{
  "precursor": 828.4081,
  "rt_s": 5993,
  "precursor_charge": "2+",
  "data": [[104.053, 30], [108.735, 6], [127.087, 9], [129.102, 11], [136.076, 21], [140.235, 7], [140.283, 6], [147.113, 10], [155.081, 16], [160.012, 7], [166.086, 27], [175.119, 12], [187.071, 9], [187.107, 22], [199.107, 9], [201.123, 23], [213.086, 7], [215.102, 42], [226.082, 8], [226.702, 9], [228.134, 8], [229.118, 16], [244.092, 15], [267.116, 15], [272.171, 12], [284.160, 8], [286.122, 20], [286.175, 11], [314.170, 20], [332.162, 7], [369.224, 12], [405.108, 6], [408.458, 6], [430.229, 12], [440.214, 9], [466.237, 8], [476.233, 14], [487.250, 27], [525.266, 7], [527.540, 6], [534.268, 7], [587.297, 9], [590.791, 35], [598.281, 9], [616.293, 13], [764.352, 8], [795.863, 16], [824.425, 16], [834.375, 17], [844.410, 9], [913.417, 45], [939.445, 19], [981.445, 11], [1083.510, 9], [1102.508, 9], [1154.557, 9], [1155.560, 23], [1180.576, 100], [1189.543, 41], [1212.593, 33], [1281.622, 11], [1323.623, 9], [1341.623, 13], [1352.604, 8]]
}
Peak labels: {"y1": 175.119, "y2": 272.171, "y3": 369.224, "y5": 587.297, "y9": 913.417, "y12": 1180.576, "y12^2": 590.791, "y13": 1281.622, "b5": 476.233, "b3-H2O": 244.092, "int(GIG)": 228.134, "Imm-M": 104.053}
Best match: SSSLTPGIGGPDSMPPR (very strong, 99%)
Mass error: +1.9 ppm | Explained intensity: 30% | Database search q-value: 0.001 | Order taken from the database: S1-L4, P6-I8, G9-D12, S13-M14
Likely co-fragmented peptide: ATMYSYDSASIQYR, 2+, precursor 828.37. Ions: y3 466.237, y7 824.425, y8 939.445, y9 1102.508, y10 1189.543, y11 1352.604

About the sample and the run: The sample under study is from Homo sapiens. The sample: material: brain; extract: sarkosyl-insoluble fraction; clinical group: Parkinson's disease; method: label-free LC-MS/MS, Q Exactive Plus. enzyme=trypsin. Fragmentation mode: HCD.